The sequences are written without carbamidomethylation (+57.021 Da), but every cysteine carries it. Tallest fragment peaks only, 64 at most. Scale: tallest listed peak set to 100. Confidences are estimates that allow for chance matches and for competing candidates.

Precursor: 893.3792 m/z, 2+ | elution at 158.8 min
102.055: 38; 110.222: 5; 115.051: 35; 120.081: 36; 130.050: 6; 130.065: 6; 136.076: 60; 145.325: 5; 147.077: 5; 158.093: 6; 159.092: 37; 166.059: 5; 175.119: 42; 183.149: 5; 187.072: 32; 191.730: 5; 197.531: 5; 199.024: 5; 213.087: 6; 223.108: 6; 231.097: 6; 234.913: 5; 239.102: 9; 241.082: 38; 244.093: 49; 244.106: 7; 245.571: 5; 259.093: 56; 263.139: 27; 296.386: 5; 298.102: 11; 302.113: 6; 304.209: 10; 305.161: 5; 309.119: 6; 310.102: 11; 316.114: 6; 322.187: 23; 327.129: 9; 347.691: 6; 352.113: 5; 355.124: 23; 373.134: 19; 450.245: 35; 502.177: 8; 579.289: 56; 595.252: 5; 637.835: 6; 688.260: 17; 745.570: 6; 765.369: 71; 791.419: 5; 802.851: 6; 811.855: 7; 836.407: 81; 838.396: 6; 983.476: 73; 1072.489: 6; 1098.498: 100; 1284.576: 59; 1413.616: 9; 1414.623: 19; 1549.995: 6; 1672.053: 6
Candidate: GGEEEWDFAWEQFR (confidence 0.99)
PTMs: none
Elemental formula: C82H104N20O26
Share of listed intensity explained: 76%
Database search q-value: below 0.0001
Species: Homo sapiens
Peaks accounted for: 175.119 = y1 | 322.187 = y2 | 450.245 = y3 | 579.289 = y4 | 765.369 = y5 | 836.407 = y6 | 983.476 = y7 | 1098.498 = y8 | 1284.576 = y9 | 1413.616 = y10 | 115.051 = b2 | 244.093 = b3 | 373.134 = b4 | 502.177 = b5 | 688.260 = b6 | 158.093 = y1-NH3 | 305.161 = y2-NH3 | 355.124 = b4-H2O | 187.072 = internal GE | 231.097 = internal EE-CO | 241.082 = internal EE-H2O | 259.093 = internal EE | 298.102 = internal GEE-H2O | 302.113 = internal WD | 316.114 = internal GEE | 102.055 = immonium E | 120.081 = immonium F | 159.092 = immonium W

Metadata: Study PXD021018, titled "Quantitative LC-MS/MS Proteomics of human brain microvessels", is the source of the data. The origin of the sample is Homo sapiens. Experimental condition: material: brain microvessels; extract: tryptic peptides (FASP). Cleaved with trypsin. Spectra were acquired by HCD fragmentation; the instrument was Q Exactive HF.